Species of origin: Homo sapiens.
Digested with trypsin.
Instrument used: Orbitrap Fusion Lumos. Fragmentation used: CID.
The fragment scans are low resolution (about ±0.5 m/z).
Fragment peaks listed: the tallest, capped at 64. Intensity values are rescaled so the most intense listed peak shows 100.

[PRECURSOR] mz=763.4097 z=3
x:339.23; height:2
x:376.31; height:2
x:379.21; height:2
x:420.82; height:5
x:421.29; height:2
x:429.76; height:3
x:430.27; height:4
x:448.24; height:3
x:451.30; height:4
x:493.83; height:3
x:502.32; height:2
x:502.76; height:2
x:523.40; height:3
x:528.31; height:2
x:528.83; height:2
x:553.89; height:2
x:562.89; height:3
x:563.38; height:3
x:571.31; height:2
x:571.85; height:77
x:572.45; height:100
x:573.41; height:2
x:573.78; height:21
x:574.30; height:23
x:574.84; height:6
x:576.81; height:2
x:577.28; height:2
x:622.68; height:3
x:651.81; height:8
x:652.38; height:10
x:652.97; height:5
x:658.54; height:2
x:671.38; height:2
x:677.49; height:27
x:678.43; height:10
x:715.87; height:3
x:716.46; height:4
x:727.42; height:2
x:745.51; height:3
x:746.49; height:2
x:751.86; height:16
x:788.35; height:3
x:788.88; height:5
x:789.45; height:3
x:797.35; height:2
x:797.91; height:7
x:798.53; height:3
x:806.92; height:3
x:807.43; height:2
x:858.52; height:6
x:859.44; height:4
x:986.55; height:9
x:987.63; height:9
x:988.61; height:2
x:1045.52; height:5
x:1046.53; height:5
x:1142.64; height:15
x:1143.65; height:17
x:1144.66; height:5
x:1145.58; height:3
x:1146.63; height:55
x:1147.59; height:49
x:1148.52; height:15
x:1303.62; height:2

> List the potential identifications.
- (tmtpro)-AGGGPTLQC(cam)PPPSSPEK(tmtpro) 0.99

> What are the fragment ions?
m/z 451.30: y1
m/z 677.49: y3
m/z 339.23: y3^2
m/z 1045.52: y7
m/z 523.40: y7^2
m/z 1142.64: y8
m/z 571.85: y8^2
m/z 651.81: y9^2
m/z 715.87: y10^2
m/z 376.31: b1
m/z 745.51: b6
m/z 858.52: b7
m/z 986.55: b8
m/z 493.83: b8^2
m/z 1146.63: b9
m/z 574.30: b9^2
m/z 727.42: b6-H2O
m/z 678.43: y3 13C
m/z 859.44: b7 13C
m/z 1147.59: b9 13C